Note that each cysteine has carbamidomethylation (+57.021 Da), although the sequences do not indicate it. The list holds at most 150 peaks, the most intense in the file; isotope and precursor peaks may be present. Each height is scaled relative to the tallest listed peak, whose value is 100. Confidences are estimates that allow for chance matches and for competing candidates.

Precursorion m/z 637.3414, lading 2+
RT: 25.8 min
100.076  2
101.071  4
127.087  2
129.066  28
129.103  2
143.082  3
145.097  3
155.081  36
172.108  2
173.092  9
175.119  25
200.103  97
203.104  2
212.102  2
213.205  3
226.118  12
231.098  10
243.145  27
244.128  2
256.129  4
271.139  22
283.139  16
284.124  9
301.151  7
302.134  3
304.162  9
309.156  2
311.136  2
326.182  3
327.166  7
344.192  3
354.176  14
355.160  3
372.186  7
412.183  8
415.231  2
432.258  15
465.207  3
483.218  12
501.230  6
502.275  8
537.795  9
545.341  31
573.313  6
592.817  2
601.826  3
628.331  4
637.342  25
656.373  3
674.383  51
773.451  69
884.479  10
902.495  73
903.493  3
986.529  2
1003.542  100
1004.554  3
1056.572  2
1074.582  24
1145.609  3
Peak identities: [(175.12, "y1"), (304.16, "y2"), (432.26, "y3"), (545.34, "y4"), (674.38, "y5"), (773.45, "y6"), (902.50, "y7"), (1003.54, "y8"), (502.28, "y8(2+)"), (1074.58, "y9"), (537.80, "y9(2+)"), (1145.61, "y10"), (573.31, "y10(2+)"), (601.83, "y11(2+)"), (129.07, "b2"), (200.10, "b3"), (271.14, "b4"), (372.19, "b5"), (501.23, "b6"), (415.23, "y3-NH3"), (656.37, "y5-H2O"), (884.48, "y7-H2O"), (1056.57, "y9-H2O"), (592.82, "y11-H2O(2+)"), (354.18, "b5-H2O"), (483.22, "b6-H2O"), (101.07, "a2"), (172.11, "a3"), (243.15, "a4"), (344.19, "a5"), (628.33, "parent-H2O(2+)"), (637.34, "parent(2+)"), (143.08, "internal AA"), (145.10, "internal AT-CO"), (155.08, "internal AT-H2O"), (173.09, "internal AT"), (203.10, "internal TE-CO"), (226.12, "internal AAT-H2O"), (231.10, "internal TE"), (244.13, "internal AAT"), (284.12, "internal ATE-H2O"), (301.15, "internal GAAT"), (302.13, "internal ATE"), (903.49, "y7 iso1"), (1004.55, "y8 iso1")]
Match: AGAATEVELKER
How sure: high, 99%
PTMs: none; Theoretical neutral mass: 1272.6674 Da; Explained intensity: 93%; Bonds covered: 11 of 11; Neutral mass: 1272.668 Da

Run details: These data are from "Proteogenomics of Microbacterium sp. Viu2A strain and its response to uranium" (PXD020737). The sample was sourced from Microbacterium sp. Experimental condition: strain: Viu2A. Protease: trypsin. Spectra from Q Exactive HF.